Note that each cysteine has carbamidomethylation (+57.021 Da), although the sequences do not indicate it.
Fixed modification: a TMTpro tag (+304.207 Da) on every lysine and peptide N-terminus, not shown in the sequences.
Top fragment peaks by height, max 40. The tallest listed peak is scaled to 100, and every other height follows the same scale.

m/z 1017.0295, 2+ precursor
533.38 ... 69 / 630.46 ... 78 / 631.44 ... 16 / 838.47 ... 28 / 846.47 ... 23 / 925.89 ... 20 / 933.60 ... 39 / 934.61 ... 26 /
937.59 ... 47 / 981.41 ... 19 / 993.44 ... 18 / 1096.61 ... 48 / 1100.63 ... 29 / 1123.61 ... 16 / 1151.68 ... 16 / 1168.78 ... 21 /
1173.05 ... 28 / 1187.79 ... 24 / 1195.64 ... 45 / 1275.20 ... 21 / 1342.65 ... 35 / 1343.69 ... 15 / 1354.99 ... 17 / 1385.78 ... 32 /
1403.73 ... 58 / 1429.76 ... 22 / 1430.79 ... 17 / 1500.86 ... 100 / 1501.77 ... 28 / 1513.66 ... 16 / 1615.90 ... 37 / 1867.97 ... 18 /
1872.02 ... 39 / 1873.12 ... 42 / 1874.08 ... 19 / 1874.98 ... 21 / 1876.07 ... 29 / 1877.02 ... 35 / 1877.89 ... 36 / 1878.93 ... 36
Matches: {"LDASFVYSSEPSLASR": "secure"}
Modifications: only the fixed ones
Chemical formula: C84[13C]7H142N20[15N]2O30
Monoisotopic mass: 2032.0438 Da
Intensity explained: 61%
Cleavages seen: 8 of 15
Observed mass: 2032.044 Da
Peptide ends: one end was not made by the enzyme
Order not shown by the fragments: D2-A3, S9-E10, P11-R16
Ion assignments:
y(5) or b(2) 533.38
y(6) 630.46
y(6) isotope 631.44
b(5) 838.47
y(8) 846.47
y(9) 933.60
y(9) isotope 934.61
b(6) 937.59
y(10) 1096.61
b(7) 1100.63
b(8) 1187.79
y(11) 1195.64
y(12) 1342.65
y(12) isotope 1343.69
b(10)-H2O 1385.78
b(10) 1403.73
y(13) 1429.76
y(13) isotope 1430.79
y(14) or b(11) 1500.86
y(15) 1615.90

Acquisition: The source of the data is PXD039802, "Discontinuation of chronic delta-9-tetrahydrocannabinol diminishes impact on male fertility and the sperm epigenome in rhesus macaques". Taxon: Macaca mulatta. Peptides were produced with trypsin as the protease. The spectra were recorded on Orbitrap Fusion. Fragment m/z values are accurate only to about 0.5.